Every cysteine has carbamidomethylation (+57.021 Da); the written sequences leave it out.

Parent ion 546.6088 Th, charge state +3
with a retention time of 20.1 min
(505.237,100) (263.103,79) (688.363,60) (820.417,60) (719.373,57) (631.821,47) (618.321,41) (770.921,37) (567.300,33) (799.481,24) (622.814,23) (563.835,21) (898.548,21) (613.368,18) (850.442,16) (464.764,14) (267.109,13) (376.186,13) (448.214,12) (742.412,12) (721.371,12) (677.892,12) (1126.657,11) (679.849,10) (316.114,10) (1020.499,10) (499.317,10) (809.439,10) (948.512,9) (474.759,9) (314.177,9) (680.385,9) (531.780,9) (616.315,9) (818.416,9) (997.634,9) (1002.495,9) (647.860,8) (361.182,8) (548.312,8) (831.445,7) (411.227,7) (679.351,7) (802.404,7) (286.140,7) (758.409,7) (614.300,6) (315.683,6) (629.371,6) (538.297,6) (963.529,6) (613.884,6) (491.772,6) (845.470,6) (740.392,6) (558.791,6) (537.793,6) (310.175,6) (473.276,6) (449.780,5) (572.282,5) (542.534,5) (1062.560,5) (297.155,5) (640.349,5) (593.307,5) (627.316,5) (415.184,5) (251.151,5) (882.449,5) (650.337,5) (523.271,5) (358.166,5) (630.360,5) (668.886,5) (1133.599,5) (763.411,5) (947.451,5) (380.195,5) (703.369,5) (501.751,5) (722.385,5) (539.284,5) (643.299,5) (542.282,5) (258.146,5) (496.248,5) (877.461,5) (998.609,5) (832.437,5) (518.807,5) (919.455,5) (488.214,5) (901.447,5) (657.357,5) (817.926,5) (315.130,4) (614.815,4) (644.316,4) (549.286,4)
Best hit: DFLEANKTTLGSDAR
Match confidence: secure
Other candidates: none close
Modified residues: none; Molecular formula: C69H112N20O26; Calculated monoisotopic mass: 1636.8057 Da; Mass error: -0.7 ppm; Bonds covered: 11 of 14; Source protein: NAD dependent epimerase/dehydratase family (MXAN_0533, Q1DEX1); Taxon: Myxococcus xanthus; Precursor neutral mass: 1636.805 Da; Order not shown by the fragments: D1-F2, D13-R15
Interpreted peaks: 361.182 [y3]; 448.214 [y4]; 618.321 [y6]; 719.373 [y7]; 820.417 [y8]; 948.512 [y9]; 474.759 [y9++]; 1062.560 [y10]; 531.780 [y10++]; 631.821 [y12++]; 688.363 [y13++]; 263.103 [b2]; 376.186 [b3]; 505.237 [b4]; 919.455 [b8]; 1020.499 [b9]; 1133.599 [b10]; 567.300 [b10++]; 488.214 [y5-NH3]; 802.404 [y8-H2O]; 523.271 [y10-NH3++]; 622.814 [y12-H2O++]; 679.351 [y13-H2O++]; 679.849 [y13-NH3++]; 901.447 [b8-H2O]; 1002.495 [b9-H2O]; 501.751 [b9-H2O++]; 258.146 [int. LGS]; 315.130 [int. EAN]
Looks chimeric with: VGEEVEVVGLRPTQK, charge 3, m/z 547.31; its peaks: 286.140 [b3]; 415.184 [b4]; 629.371 [y5]; 643.299 [b6]; 799.481 [y7]; 898.548 [y8]; 1126.657 [y10]

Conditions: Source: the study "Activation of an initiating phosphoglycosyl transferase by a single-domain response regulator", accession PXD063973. The biological material was derived from Myxococcus xanthus DK 1622. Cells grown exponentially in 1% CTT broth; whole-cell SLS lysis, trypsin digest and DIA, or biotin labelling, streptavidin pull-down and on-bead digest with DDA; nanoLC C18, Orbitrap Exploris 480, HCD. The sample: strain: DK1622 background; material: cells. The peptides come from proteins digested with trypsin. Instrument: Orbitrap Exploris 480, HCD.